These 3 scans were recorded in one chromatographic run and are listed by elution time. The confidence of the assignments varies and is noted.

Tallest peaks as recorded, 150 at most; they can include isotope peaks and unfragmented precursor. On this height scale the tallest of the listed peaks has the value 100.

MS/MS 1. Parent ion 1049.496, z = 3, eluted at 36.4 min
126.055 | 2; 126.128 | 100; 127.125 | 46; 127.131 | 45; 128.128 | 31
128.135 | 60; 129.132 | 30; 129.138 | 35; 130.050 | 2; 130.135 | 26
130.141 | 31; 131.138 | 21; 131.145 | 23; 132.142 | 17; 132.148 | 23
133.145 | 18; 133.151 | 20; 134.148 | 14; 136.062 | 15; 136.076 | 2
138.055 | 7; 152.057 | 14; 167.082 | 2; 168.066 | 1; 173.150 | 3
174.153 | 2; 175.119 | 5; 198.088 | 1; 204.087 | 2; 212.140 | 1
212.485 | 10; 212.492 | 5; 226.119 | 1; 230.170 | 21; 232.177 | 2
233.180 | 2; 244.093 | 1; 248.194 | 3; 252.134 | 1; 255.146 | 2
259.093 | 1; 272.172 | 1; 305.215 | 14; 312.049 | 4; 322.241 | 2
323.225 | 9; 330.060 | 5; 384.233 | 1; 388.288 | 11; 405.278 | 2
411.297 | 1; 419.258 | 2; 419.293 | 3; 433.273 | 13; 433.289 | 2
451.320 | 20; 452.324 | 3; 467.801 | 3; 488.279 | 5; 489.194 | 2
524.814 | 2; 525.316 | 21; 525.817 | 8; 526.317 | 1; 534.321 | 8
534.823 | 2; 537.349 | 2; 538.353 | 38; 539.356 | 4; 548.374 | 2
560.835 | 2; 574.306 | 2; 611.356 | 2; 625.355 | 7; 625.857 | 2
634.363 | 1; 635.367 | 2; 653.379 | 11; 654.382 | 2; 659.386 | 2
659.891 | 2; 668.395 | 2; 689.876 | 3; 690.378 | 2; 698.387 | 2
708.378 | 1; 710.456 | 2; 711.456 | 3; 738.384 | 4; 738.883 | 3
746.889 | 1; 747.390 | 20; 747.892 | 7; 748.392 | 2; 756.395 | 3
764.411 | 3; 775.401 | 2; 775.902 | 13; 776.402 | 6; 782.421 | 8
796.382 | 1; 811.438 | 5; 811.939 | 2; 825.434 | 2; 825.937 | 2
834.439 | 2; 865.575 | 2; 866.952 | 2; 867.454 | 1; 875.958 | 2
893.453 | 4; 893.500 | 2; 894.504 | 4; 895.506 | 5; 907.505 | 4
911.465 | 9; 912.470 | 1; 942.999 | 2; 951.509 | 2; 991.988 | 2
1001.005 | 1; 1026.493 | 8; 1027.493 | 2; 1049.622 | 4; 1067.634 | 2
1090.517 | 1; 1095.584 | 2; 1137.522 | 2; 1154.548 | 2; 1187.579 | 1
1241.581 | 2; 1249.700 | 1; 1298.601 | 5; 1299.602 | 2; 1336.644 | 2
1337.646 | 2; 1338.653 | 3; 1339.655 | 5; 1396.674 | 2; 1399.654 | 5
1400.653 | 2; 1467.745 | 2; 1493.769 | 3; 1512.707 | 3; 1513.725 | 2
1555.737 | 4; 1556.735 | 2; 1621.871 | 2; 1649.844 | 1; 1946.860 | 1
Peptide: [+304.2071]-QK[+304.2071]S[+79.9663]DAEEDGVTGSQDEEDSK[+304.2071]
Chance of being right: 0.99
Alternatives: none
Backbone bonds with an ion: 14 of 19
Peak labels:
* 126.128 = reporter ion
* 127.125 = reporter ion
* 127.131 = reporter ion
* 128.128 = reporter ion
* 128.135 = reporter ion
* 129.132 = reporter ion
* 129.138 = reporter ion
* 130.135 = reporter ion
* 130.141 = reporter ion
* 131.138 = reporter ion
* 131.145 = reporter ion
* 132.142 = reporter ion
* 132.148 = reporter ion
* 133.145 = reporter ion
* 133.151 = reporter ion
* 134.148 = reporter ion
* 244.093 = internal QD
* 259.093 = internal EE
* 305.215 = cleaved tag
* 405.278 = a1
* 433.273 = b1
* 433.289 = b2++
* 451.320 = y1
* 452.324 = y1 13C
* 467.801 = b3-H3PO4++
* 525.316 = b4-H3PO4++
* 525.817 = b4-H3PO4++ 13C
* 526.317 = b4-H3PO4++ 13C2
* 538.353 = y2
* 539.356 = y2 13C
* 560.835 = b5-H3PO4++
* 574.306 = b4++
* 625.355 = b6-H3PO4++
* 625.857 = b6-H3PO4++ 13C
* 635.367 = y3-H2O
* 653.379 = y3
* 654.382 = y3 13C
* 689.876 = b7-H3PO4++
* 690.378 = b7-H3PO4++ 13C
* 747.390 = b8-H3PO4++
* 747.892 = b8-H3PO4++ 13C
* 748.392 = b8-H3PO4++ 13C2
* 764.411 = y4-H2O
* 775.902 = b9-H3PO4++
* 776.402 = b9-H3PO4++ 13C
* 782.421 = y4
* 796.382 = b8++
* 825.434 = b10-H3PO4++
* 825.937 = b10-H3PO4++ 13C
* 865.575 = b2
* 875.958 = b11-H3PO4++
* 893.453 = y5-H2O
* 911.465 = y5
* 912.470 = y5 13C
* 1026.493 = y6
* 1027.493 = y6 13C
* 1137.522 = y7-NH3
* 1154.548 = y7
* 1241.581 = y8
* 1249.700 = b6-H3PO4
* 1298.601 = y9
* 1299.602 = y9 13C
* 1399.654 = y10
* 1400.653 = y10 13C
* 1493.769 = b8-H3PO4
* 1555.737 = y12
* 1556.735 = y12 13C

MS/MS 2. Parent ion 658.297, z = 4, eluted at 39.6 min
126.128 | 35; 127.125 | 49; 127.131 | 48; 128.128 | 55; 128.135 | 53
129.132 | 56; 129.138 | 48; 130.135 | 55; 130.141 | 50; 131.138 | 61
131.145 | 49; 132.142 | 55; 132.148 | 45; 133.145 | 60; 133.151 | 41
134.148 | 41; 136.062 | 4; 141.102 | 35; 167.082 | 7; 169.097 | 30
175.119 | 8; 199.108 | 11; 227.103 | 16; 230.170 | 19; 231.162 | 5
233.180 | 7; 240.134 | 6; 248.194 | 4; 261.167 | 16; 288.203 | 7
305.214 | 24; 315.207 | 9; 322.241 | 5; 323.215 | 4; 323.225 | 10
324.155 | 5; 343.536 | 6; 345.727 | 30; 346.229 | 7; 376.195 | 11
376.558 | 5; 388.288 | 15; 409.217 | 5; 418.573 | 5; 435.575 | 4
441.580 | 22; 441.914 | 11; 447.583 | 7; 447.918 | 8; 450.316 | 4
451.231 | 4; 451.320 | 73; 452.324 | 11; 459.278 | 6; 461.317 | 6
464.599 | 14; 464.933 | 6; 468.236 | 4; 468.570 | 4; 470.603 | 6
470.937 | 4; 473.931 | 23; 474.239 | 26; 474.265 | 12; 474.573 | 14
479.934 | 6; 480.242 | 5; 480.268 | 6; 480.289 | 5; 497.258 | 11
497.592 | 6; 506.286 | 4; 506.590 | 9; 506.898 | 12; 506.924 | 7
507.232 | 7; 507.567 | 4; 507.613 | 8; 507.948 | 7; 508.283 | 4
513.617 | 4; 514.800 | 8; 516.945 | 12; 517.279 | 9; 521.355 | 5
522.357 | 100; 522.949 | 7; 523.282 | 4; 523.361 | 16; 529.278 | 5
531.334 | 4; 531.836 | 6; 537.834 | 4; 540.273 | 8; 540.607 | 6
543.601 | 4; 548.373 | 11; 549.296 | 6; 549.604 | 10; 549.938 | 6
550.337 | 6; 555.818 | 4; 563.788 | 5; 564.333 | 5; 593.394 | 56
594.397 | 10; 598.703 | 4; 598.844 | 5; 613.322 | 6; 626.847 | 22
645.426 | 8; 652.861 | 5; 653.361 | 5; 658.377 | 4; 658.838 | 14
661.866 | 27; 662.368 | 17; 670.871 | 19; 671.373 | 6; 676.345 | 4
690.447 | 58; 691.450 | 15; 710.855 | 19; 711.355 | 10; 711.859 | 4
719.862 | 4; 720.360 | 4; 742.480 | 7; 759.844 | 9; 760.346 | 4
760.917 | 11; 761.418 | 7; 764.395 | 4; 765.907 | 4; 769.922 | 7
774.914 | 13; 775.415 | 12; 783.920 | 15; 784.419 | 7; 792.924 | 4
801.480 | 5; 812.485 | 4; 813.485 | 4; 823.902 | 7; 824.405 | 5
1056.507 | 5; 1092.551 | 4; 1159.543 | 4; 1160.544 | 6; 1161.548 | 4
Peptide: [+304.2071]-RVS[+79.9663]SSRS[+79.9663]VS[+79.9663]GS[+79.9663]PEPAAK[+304.2071]
Chance of being right: 0.85
Alternatives: [+304.2071]-RVSS[+79.9663]SRS[+79.9663]VS[+79.9663]GS[+79.9663]PEPAAK[+304.2071] 0.05
Positional isomers that this scan does not fully resolve.
Backbone bonds with an ion: 7 of 16
Peak labels (best match):
* 126.128 = reporter ion
* 127.125 = reporter ion
* 127.131 = reporter ion
* 128.128 = reporter ion
* 128.135 = reporter ion
* 129.132 = reporter ion
* 129.138 = reporter ion
* 130.135 = reporter ion
* 130.141 = reporter ion
* 131.138 = reporter ion
* 131.145 = reporter ion
* 132.142 = reporter ion
* 132.148 = reporter ion
* 133.145 = reporter ion
* 133.151 = reporter ion
* 134.148 = reporter ion
* 231.162 = b1++
* 240.134 = internal PAA
* 305.214 = cleaved tag
* 315.207 = b3-H3PO4++
* 324.155 = internal PEP
* 345.727 = y4++
* 346.229 = y4++ 13C
* 451.231 = b5++
* 451.320 = y1
* 452.324 = y1 13C
* 461.317 = b1
* 480.289 = b6-H3PO4++
* 522.357 = y2
* 523.361 = y2 13C
* 529.278 = b6++
* 563.788 = b7-H3PO4++
* 593.394 = y3
* 594.397 = y3 13C
* 613.322 = b8-H3PO4++
* 690.447 = y4
* 691.450 = y4 13C
* 801.480 = y5-H2O

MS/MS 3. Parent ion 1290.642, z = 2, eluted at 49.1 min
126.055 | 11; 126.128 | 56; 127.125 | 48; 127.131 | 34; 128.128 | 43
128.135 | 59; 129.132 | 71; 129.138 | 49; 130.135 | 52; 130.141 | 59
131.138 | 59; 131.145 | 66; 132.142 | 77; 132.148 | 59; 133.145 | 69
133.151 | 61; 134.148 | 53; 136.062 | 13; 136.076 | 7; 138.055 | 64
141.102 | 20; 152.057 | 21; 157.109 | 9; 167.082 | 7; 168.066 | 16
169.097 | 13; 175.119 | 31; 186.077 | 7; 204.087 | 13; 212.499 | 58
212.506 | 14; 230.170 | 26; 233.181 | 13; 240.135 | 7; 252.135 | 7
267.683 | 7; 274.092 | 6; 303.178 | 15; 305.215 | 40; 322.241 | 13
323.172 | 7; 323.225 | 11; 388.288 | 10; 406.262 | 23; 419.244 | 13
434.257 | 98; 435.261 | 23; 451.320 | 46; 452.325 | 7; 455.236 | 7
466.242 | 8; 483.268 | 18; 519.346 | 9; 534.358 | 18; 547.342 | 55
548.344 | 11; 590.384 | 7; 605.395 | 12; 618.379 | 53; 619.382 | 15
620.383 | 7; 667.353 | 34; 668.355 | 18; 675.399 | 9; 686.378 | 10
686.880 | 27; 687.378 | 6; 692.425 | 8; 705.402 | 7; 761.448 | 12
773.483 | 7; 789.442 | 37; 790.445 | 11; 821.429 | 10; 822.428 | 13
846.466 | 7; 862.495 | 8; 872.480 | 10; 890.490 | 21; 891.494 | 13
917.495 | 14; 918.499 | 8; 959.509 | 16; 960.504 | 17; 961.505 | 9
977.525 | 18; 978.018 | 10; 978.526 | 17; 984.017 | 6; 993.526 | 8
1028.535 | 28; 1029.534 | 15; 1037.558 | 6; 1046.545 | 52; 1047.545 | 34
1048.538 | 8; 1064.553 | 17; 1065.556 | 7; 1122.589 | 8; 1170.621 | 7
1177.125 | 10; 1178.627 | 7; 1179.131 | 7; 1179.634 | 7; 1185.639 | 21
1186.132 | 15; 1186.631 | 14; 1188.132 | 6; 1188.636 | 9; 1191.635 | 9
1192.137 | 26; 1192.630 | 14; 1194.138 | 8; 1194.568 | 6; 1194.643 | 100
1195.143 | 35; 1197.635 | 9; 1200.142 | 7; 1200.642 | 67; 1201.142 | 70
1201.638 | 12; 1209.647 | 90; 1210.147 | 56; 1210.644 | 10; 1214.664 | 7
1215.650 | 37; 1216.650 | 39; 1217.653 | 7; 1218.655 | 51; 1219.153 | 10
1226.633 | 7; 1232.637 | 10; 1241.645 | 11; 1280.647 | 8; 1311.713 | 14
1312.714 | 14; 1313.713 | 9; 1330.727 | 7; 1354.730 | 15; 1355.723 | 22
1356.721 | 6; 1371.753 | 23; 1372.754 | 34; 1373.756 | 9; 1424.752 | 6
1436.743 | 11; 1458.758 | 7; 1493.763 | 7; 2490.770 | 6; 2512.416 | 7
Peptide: [+304.2071]-ELAGNTSSPPLSPGRPS[+79.9663]PM[+15.9949]QR selected as M+1
Chance of being right: 0.50
Alternatives: [+304.2071]-ELAGNTSSPPLSP[+15.9949]GRPS[+79.9663]PMQR selected as M+1 0.40
Positional isomers that this scan does not fully resolve.
Peak labels (best match):
* 126.128 = reporter ion
* 127.125 = reporter ion
* 127.131 = reporter ion
* 128.128 = reporter ion
* 128.135 = reporter ion
* 129.132 = reporter ion
* 129.138 = reporter ion
* 130.135 = reporter ion
* 130.141 = reporter ion
* 131.138 = reporter ion
* 131.145 = reporter ion
* 132.142 = reporter ion
* 132.148 = reporter ion
* 133.145 = reporter ion
* 133.151 = reporter ion
* 134.148 = reporter ion
* 157.109 = y1-H2O
* 175.119 = y1
* 303.178 = y2
* 305.215 = cleaved tag
* 406.262 = a1
* 434.257 = b1
* 435.261 = b1 13C
* 483.268 = y4-CH4SO
* 519.346 = a2
* 547.342 = b2
* 548.344 = b2 13C
* 590.384 = a3
* 618.379 = b3
* 619.382 = b3 13C
* 620.383 = b3 13C2
* 675.399 = b4
* 761.448 = a5
* 789.442 = b5
* 790.445 = b5 13C
* 862.495 = a6
* 872.480 = b6-H2O
* 890.490 = b6
* 891.494 = b6 13C
* 959.509 = b7-H2O
* 960.504 = b7-NH3
* 961.505 = b7-NH3 13C
* 977.525 = b7
* 978.526 = b7 13C
* 1046.545 = b8-H2O
* 1047.545 = b8-H2O 13C
* 1064.553 = b8
* 1065.556 = b8 13C
* 1194.568 = b20-NH3++
* 1354.730 = b11-NH3
* 1355.723 = b11-NH3 13C
* 1356.721 = b11-NH3 13C2
* 1371.753 = b11
* 1372.754 = b11 13C
* 1373.756 = b11 13C2

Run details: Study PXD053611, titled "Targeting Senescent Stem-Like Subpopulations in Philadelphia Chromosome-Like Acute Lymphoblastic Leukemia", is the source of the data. The biological source of the sample is Mus musculus. The sample: run type: fraction series; material: leukemia cells from xenograft; health: CRLF2-rearranged Ph-like B-cell acute lymphoblastic leukemia; treatment: ruxolitinib in vivo; extract: TiO2 phosphopeptide enrichment; mixed channels: ruxolitinib 0, 3, 7, 28, 56 days in two xenograft models; fraction: 14. The proteins had been digested by trypsin. Which instrument and fragmentation? Q Exactive HF and HCD.